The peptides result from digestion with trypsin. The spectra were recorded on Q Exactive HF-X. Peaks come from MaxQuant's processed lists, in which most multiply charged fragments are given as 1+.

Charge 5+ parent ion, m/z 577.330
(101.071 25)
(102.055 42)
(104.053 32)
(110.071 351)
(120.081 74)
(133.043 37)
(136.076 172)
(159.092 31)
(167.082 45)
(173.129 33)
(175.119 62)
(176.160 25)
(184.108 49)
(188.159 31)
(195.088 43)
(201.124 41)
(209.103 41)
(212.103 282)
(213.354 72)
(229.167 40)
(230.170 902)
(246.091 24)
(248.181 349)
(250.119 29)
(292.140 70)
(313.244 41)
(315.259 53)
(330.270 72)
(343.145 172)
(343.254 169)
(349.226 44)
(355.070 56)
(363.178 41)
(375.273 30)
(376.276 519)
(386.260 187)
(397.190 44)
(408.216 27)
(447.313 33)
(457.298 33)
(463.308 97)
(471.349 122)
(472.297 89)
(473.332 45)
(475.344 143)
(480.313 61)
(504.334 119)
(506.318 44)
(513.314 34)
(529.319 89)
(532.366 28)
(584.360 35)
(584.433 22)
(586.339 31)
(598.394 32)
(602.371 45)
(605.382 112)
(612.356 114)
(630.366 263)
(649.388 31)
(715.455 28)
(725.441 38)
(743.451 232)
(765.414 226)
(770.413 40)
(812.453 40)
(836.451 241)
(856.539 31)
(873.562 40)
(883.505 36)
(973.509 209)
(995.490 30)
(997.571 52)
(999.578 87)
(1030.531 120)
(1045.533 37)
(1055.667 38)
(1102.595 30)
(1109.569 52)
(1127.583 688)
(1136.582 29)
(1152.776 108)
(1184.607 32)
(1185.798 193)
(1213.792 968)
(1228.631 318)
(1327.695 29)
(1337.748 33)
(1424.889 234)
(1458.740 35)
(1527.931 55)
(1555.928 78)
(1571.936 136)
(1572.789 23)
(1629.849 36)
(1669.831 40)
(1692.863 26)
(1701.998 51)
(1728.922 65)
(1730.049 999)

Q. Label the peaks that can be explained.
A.
immonium Q 101.071
immonium E 102.055
immonium M 104.053
immonium H 110.071
immonium C(cam) 133.043
int. VT-28 173.129
int. PN-28 184.108
int. GH 195.088
int. VT 201.124
int. HA 209.103
int. PN 212.103
whole tag 230.170
int. NM 246.091
int. PGH 292.140
a1 315.259
int. PNM 343.145
b1 343.254
int. PGHA 363.178
y1 376.276
int. LK[+229.1629] 471.349
b2 472.297
y2 504.334
b3 529.319
int. LLK[+229.1629] 584.433
b7-18^2 598.394
a4 602.371
y3 605.382
b4-18 612.356
b4 630.366
a5 715.455
b5-18 725.441
b5 743.451
y4 765.414
y5 836.451
b6 856.539
y6 973.509
y7 1030.531
y8-18 1109.569
y8 1127.583
a7 1185.798
b7 1213.792
y9 1228.631
y10 1327.695
b9 1424.889
y11 1458.740
a10 1527.931
b10 1555.928
y12 1572.789
y13 1669.831

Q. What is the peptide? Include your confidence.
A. [+229.1629]-LEGTLLK[+229.1629]PNMVTPGHAC[+57.0215]TQK[+229.1629], 0.99

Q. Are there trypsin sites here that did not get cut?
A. Missed cleavages: none.